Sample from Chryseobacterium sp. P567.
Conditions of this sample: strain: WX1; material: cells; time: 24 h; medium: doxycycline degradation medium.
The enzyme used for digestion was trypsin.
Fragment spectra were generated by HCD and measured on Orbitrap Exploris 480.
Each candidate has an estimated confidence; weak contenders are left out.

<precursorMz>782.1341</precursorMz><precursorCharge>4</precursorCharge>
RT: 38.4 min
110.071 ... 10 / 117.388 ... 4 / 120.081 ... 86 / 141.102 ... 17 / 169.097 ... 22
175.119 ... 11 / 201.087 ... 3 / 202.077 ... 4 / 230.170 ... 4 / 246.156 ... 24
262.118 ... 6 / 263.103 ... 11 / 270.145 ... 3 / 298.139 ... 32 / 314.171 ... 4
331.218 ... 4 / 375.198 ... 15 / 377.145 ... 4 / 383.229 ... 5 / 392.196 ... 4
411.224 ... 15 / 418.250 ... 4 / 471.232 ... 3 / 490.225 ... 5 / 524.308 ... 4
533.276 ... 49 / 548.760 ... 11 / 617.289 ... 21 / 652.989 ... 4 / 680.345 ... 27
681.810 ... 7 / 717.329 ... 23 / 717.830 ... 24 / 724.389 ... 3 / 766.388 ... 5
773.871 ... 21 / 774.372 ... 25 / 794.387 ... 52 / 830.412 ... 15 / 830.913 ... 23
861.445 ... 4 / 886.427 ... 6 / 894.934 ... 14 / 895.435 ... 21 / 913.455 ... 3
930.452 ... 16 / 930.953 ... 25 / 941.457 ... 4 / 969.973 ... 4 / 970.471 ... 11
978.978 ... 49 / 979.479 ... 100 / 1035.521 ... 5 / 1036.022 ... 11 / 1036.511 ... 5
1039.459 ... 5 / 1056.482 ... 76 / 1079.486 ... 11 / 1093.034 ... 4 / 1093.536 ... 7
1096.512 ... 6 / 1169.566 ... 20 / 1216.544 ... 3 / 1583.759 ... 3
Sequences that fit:
1. [+229.1629]-TSDFNFDLPAELLAEHPSEHRDEAR 0.99
Modifications: a TMT 6/10/11-plex tag on the N-terminus | Bond coverage: 21 of 24 | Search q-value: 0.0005 | Order not shown by the fragments: P17-E19, H20-R21
Assignments:
110.071  immonium H
120.081  immonium F
141.102  internal-PA-CO
169.097  internal-PA
175.119  y1
201.087  internal-AE
230.170  tag ion
246.156  y2
262.118  internal-FN
263.103  internal-DF
298.139  internal-PAE
314.171  internal-AEL
331.218  b1
375.198  y3
377.145  internal-DFN
392.196  y6++
411.224  internal-LPAE
418.250  b2
490.225  y4
524.308  internal-PAELL
533.276  b3
548.760  y9++
617.289  y10++
652.989  y17+++
680.345  b4
681.810  y11++
717.329  y12++
717.830  y12++ isotope
766.388  a5
773.871  y13++
774.372  y13++ isotope
794.387  b5
830.412  y14++
830.913  y14++ isotope
886.427  y15-NH3++
894.934  y15++
895.435  y15++ isotope
913.455  a6
930.452  y16++
930.953  y16++ isotope
941.457  b6
969.973  y17-H2O++
970.471  y17-NH3++
978.978  y17++
979.479  y17++ isotope
1035.521  y18++
1036.022  y18++ isotope
1039.459  b7-NH3
1056.482  b7
1079.486  y9-NH3
1093.034  y19++
1093.536  y19++ isotope
1096.512  y9
1169.566  b8
1216.544  y10-NH3